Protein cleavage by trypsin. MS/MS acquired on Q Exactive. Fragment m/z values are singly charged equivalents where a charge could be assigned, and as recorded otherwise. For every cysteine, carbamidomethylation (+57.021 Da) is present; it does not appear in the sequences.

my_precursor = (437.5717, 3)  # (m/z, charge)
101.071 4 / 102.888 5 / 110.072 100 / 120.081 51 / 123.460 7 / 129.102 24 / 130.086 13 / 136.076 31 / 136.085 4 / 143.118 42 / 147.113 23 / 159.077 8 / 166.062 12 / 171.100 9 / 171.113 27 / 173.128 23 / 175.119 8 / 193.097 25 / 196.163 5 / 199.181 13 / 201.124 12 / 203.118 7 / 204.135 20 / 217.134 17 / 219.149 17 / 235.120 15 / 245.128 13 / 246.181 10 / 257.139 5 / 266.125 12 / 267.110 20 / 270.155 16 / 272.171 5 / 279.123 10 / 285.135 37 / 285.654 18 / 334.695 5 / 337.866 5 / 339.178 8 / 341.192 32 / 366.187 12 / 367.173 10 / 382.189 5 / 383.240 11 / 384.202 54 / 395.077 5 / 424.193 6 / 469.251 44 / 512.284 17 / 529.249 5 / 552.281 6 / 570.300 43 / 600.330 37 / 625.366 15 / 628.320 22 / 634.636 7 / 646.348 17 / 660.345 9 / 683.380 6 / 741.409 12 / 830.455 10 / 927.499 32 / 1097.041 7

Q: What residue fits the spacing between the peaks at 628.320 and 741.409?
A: The match is leucine or isoleucine (L/I): gap 113.089, residue mass 113.084.

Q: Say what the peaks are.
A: 147.11 [y1+], 204.14 [y2+], 341.19 [y3+], 171.10 [y3++], 469.25 [y5+], 570.30 [y6+], 285.65 [y6++], 683.38 [y7+], 830.46 [y8+], 927.50 [y9+], 384.20 [b3+], 628.32 [b5+], 741.41 [b6+], 129.10 [y1-H2O+], 130.09 [y1-NH3+], 552.28 [y6-H2O+], 366.19 [b3-H2O+], 219.15 [a2+], 600.33 [a5+], 159.08 [internal-TG], 217.13 [internal-PF-CO], 235.12 [internal-HP], 245.13 [internal-PF], 257.14 [internal-FH-CO], 266.13 [internal-GAH], 285.14 [internal-FH], 367.17 [internal-TGAH], 382.19 [internal-FHP], 110.07 [immonium H], 120.08 [immonium F]

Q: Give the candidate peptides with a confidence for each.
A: VFHPFITGAHGK (0.99)

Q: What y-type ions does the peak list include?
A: y1, y2, y3, y5, y6, y7, y8 and y9.

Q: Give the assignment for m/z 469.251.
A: m/z: 469.251 | Ion: y5+ | Description: the last 5 residues (GAHGK), charge 1+

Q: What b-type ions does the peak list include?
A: b3, b5 and b6.